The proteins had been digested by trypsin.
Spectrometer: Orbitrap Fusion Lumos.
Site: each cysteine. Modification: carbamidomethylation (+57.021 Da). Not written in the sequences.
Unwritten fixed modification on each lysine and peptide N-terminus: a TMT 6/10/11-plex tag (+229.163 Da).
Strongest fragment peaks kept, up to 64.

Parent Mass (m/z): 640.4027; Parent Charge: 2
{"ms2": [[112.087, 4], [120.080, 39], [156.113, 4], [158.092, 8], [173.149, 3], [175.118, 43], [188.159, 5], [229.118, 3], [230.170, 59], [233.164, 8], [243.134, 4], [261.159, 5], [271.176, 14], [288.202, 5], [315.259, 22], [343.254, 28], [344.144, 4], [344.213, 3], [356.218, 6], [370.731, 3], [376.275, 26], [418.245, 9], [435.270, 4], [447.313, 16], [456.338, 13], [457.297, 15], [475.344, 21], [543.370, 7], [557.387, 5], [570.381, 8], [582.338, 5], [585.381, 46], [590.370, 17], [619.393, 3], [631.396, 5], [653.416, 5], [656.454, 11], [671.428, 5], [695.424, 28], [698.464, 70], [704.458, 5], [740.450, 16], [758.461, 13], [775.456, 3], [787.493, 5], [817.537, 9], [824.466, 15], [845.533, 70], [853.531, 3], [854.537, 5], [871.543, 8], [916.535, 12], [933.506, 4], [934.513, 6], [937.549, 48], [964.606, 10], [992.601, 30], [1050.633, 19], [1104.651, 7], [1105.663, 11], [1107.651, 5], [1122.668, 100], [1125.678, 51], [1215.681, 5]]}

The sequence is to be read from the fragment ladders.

The precursor m/z of 640.4027 at charge 2+ translates to a neutral mass of 1278.791 Da.

Stepping through the y ions from the C-terminus, beginning from water plus a proton (19.018):
y1 175.118: +156.100 = R
y2 288.202: +113.084 = L/I
y3 435.270: +147.068 = F
y4 582.338: +147.068 = F
y5 695.424: +113.086 = L/I
y6 824.466: +129.042 = E
y7 937.549: +113.083 = L/I
Whole peptide (MH+) minus the last y ion: 342.25 = L/I with the terminal +229.16

b series (read from the N-terminus; start 1.007, a proton):
b1 343.254: +342.247 = L/I with the terminal +229.16
b2 456.338: +113.084 = L/I
b3 585.381: +129.043 = E
b4 698.464: +113.083 = L/I
b5 845.533: +147.069 = F
b6 992.601: +147.068 = F
Delta mass, final b ion to full peptide (MH+ minus water): 269.19 = possibly L/I + R

The peptide in the match is ILELFFLR, at 1278.790 Da by calculation. Telling L from I takes more than these masses.

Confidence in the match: 0.99
Fragment annotation:
112.087  Imm-R-NH3
120.080  Imm-F
158.092  y1-NH3
175.118  y1
230.170  tag ion
233.164  LF-CO internal
243.134  LE internal
261.159  LF internal
271.176  y2-NH3
288.202  y2
315.259  a1
343.254  b1
356.218  LEL internal
418.245  y3-NH3
435.270  y3
456.338  b2
557.387  a3
582.338  y4
585.381  b3
631.396  p-H2O++
695.424  y5
698.464  b4
817.537  a5
824.466  y6
845.533  b5
937.549  y7
964.606  a6
992.601  b6